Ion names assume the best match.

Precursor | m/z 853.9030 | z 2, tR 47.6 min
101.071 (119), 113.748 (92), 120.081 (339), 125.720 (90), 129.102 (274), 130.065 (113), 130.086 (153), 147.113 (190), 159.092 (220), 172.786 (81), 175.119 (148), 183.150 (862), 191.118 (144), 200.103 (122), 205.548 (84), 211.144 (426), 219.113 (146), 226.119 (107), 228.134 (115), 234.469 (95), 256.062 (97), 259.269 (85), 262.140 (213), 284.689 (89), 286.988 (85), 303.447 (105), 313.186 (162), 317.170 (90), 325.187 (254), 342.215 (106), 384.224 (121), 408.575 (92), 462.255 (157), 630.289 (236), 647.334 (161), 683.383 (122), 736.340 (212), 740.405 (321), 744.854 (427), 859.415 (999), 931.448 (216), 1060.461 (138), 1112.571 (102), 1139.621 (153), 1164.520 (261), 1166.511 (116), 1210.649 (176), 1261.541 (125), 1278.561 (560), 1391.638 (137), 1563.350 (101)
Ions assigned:
| m/z | ion |
|---|---|
| 147.113 | y1 +K |
| 262.140 | y2 +D |
| 462.255 | y4 +SL |
| 647.334 | y6 +NA |
| 859.415 | y8 +PD |
| 1164.520 | y10 +SW[+31.9898] |
| 1278.561 | y11 +N |
| 1391.638 | y12 +L |
| 744.854 | y13 2+ +P |
| 219.113 | b2 +FA |
| 1060.461 | b9 |
| 129.102 | y1-H2O |
| 130.086 | y1-NH3 |
| 1261.541 | y11-NH3 |
| 736.340 | y13-NH3 2+ |
| 191.118 | a2 |
| 183.150 | internal-PL-CO |
| 211.144 | internal-PL |
| 228.134 | internal-LN |
| 325.187 | internal-PLN |
| 630.289 | internal-PLNSW[+31.9898] |
| 120.081 | imm F |
| 159.092 | imm W |
Leading candidate: FAPLNSW[+31.9898]PDNASLDK (high)
Modified residues: dioxidation on W7 | Chemical formula: C76H111N19O26 | Precursor error: -1.9 ppm | Intensity explained: 67% | Protein: Catalase-peroxidase (katG, P9WIE5) | Residues: 129-143 | Neutral mass: 1705.791 Da

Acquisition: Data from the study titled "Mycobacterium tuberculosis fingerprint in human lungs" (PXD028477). The study's record names Homo sapiens and Mycobacterium tuberculosis H37Rv. Sample details: material: exhaled breath condensate; extract: total protein, trypsin digest. Enzyme: trypsin. Measured on Q Exactive HF-X.